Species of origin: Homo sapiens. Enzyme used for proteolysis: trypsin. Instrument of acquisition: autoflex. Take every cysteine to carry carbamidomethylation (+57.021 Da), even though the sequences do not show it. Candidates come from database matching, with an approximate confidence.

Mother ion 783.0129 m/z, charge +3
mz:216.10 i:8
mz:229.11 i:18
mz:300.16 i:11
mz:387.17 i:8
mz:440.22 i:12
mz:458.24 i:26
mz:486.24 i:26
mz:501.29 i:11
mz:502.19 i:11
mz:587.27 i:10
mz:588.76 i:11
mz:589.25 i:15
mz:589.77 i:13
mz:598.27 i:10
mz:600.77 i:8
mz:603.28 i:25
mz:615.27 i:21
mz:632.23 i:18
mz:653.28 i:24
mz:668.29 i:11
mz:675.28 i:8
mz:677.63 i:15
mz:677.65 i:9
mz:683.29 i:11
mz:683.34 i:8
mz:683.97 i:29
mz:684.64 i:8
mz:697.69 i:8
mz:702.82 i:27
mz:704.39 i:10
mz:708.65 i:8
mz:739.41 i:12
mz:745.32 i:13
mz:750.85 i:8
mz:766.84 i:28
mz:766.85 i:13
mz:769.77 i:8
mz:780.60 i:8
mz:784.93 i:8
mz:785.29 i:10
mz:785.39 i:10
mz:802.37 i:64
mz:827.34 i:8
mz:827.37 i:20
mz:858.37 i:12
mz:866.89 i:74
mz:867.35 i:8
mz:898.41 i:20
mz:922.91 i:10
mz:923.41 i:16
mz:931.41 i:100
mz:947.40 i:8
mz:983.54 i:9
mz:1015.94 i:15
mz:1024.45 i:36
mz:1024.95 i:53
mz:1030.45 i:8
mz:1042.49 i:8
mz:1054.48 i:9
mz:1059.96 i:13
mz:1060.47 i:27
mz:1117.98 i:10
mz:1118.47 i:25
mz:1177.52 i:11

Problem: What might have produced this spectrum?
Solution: LDAWEEAQVEFMASHGNDAAR (confidence 0.99)

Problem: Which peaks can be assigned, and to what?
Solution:
mz,ion
603.28,y6
827.37,y8
898.41,y9
588.76,y11^2+
653.28,y12^2+
702.82,y13^2+
766.85,y14^2+
802.37,y15^2+
866.89,y16^2+
931.41,y17^2+
1024.45,y18^2+
1059.96,y19^2+
745.32,y20^3+
229.11,b2
300.16,b3
486.24,b4
615.27,b5
1042.49,b9
1015.94,b18^2+
858.37,y16-NH3^2+
922.91,y17-NH3^2+
458.24,a4
387.17,internal AWE
502.19,internal DAWE
923.41,y17-NH3^2+ isotope
1024.95,y18^2+ isotope
1060.47,y19^2+ isotope